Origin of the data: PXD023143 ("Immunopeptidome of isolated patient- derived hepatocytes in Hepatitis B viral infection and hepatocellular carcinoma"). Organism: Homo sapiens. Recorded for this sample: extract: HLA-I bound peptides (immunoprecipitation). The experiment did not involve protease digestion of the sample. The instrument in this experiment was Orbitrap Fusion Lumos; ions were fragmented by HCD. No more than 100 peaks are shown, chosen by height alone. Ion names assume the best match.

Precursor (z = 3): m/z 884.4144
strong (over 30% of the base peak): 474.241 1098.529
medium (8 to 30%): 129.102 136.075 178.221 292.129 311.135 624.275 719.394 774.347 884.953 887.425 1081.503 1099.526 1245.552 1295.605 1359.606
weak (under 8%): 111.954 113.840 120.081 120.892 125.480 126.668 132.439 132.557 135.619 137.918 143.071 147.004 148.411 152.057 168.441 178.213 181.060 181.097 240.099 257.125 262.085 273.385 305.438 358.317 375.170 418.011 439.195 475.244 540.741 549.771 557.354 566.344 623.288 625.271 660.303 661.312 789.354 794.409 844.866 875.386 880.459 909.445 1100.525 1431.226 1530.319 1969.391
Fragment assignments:
ion	m/z
y10	1098.529
y4	474.241
y10 iso1	1099.526
b6-H2O	624.275
y7	774.347
imm(Y)	136.075
internal-YQ	292.129
y10-NH3	1081.503
y12-CH4SO	1295.605
b3-H2O	311.135
y8	887.425
y12	1359.606
y11	1245.552
y6	660.303
imm(F)	120.081
y10 iso2	1100.525
b4-H2O	439.195
b7	789.354
y11^2	623.288
y6 iso1	661.312
y10^2	549.771
y4 iso1	475.244
internal-QQ	257.125
internal-LNM[+15.9949]	375.170
internal-NM[+15.9949]	262.085
Peptide: EAQQNAFYQVLNM[+15.9949]PNLNADQRNG
Conf.: 0.90
Modifications: oxidation on M13; Calculated mass: 2650.2194 Da; Mass error: +0.7 ppm; Intensity explained: 63%; Backbone bonds with an ion: 8 of 22; Taxon: Staphylococcus aureus; Precursor neutral mass: 2650.221 Da; Residues the ladder does not order: E1-F7, Y8-L11, P14-N15, A18-D19, Q20-G23